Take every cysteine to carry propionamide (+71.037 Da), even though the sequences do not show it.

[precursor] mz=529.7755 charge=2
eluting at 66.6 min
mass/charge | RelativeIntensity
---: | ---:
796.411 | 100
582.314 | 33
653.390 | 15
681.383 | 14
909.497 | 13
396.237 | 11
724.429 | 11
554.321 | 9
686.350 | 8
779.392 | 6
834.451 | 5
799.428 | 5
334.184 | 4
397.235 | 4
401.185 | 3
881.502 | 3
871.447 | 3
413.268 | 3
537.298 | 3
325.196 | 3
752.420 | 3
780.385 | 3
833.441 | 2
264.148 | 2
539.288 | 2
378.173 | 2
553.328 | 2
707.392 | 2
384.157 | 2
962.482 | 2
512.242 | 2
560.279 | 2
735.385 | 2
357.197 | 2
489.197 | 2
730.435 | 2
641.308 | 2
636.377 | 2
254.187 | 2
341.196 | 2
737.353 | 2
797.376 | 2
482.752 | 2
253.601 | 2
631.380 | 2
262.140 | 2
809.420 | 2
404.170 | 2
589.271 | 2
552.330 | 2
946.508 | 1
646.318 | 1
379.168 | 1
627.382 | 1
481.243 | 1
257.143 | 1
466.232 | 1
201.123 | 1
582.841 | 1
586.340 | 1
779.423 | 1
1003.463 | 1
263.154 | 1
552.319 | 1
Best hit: RPAAWVDLM
Confidence: 99%
Chemical formula: C48H75N13O12S; Calculated mass: 1057.5379 Da; Precursor error: -1.4 ppm; Bonds covered: 6 of 8; Protein: Heat shock 70 kDa protein 12A (HSPA12A, O43301); Species: Homo sapiens; Observed mass: 1057.536 Da; Cleavage: one end was not made by the enzyme
Annotation: y3 = 378.173 | b3 = 325.196 | b4 = 396.237 | b5 = 582.314 | b6 = 681.383 | b6 2+ = 341.196 | b7 = 796.411 | b8 = 909.497 | b7-NH3 = 779.392 | a5 = 554.321 | a6 = 653.390 | a8 = 881.502 | internal-WVD = 401.185

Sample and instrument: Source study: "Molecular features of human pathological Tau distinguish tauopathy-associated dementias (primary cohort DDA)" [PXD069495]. Species: Homo sapiens. Recorded for this sample: material: cerebral cortex; clinical group: chronic traumatic encephalopathy; extract: sarkosyl-insoluble fraction. The digest was prepared with trypsin. The instrument was timsTOF Pro.